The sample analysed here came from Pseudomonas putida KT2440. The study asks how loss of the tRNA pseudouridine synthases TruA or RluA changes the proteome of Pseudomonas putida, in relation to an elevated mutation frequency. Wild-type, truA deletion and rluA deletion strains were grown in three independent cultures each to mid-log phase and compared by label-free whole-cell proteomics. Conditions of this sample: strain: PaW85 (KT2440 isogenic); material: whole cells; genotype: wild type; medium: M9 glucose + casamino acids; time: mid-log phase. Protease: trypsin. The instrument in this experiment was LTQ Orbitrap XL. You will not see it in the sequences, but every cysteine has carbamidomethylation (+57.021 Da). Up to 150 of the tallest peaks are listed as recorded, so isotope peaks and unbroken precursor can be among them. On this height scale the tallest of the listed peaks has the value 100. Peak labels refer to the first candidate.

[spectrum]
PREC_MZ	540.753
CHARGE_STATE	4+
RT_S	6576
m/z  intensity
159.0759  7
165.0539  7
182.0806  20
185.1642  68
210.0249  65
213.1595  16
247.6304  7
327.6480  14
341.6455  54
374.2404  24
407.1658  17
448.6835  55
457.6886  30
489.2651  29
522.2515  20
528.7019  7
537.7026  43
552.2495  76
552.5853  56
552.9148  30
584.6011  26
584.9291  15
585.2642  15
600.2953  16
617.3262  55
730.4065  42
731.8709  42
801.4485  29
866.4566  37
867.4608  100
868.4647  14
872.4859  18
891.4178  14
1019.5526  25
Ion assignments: 182.08 y(1); 522.25 b(6); 341.65 b(7)^2; 407.17 b(8)^2; 457.69 b(9)^2; 537.70 b(10)^2; 552.25 b(15)^3; 584.60 b(16)^3; 448.68 b(9)-H2O^2; 528.70 b(10)-H2O^2; 552.59 b(15)^3 isotope; 552.91 b(15)^3 2nd isotope
Shortlist: {"GRGGGHCMTCPIVRDPINY": 0.90}
PTMs: only the fixed ones; Calculated mass: 2158.9823 Da; Intensity explained: 40%; Bonds covered: 8 of 18; Neutral mass: 2158.983 Da; Residues whose order the peaks leave open: G1-H6, P11-D15, I17-N18
Apparently also in the isolation window: GTADEKFAALQDAGVK, 3+, precursor 540.95. Ions: 159.08 b(2); 374.24 y(4); 489.27 y(5); 617.33 y(6); 730.41 y(7); 801.45 y(8); 872.49 y(9); 891.42 b(9); 1019.55 y(10)